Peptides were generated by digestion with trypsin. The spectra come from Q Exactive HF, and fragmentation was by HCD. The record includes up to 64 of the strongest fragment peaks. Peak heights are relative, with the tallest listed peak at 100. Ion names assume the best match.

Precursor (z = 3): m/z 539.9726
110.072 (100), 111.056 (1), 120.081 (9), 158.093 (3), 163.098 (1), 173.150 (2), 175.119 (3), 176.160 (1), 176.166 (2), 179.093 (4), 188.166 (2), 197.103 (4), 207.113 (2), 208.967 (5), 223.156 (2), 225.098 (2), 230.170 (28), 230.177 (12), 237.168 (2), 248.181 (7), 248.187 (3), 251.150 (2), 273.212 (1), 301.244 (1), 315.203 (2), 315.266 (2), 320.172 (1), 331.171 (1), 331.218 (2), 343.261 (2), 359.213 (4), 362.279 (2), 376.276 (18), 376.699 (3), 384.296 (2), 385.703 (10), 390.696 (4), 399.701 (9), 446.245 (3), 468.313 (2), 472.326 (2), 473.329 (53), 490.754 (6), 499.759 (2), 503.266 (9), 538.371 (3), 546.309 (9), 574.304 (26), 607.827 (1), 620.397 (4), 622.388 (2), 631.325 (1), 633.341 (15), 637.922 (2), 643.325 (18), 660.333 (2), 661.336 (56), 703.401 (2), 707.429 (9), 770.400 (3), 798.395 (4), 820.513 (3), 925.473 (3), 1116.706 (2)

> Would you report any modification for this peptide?
Yes, a TMT 6/10/11-plex tag on the N-terminus and a TMT 6/10/11-plex tag on K11.

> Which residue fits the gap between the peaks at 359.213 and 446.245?
A residue mass of 87.032, that of serine (S), matches the observed gap of 87.032.

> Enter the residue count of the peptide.
Residues: 11.

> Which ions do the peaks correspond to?
376.276 y1+ +K[TMT6plex], 473.329 y2+ +P, 237.168 y2++, 620.397 y3+ +F, 707.429 y4+ +S, 820.513 y5+ +L, 359.213 b1+ +[TMT6plex]-E, 446.245 b2+ +S, 503.266 b3+ +G, 574.304 b4+ +A, 661.336 b5+ +S, 798.395 b6+ +H, 399.701 b6++, 499.759 b8++ +LS, 643.325 b5-H2O+, 390.696 b6-H2O++, 490.754 b8-H2O++, 331.218 a1+, 546.309 a4+, 633.341 a5+, 770.400 a6+, 197.103 internal SH-CO, 223.156 internal HL-CO, 225.098 internal SH, 251.150 internal HL, 110.072 imm(H), 120.081 imm(F), 230.170 cleaved tag

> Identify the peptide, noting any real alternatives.
[TMT6plex]-ESGASHLSFPK[TMT6plex]
Match confidence: 0.99

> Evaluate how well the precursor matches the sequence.
The deviation from the calculated m/z of 539.9715 is +2.0 ppm.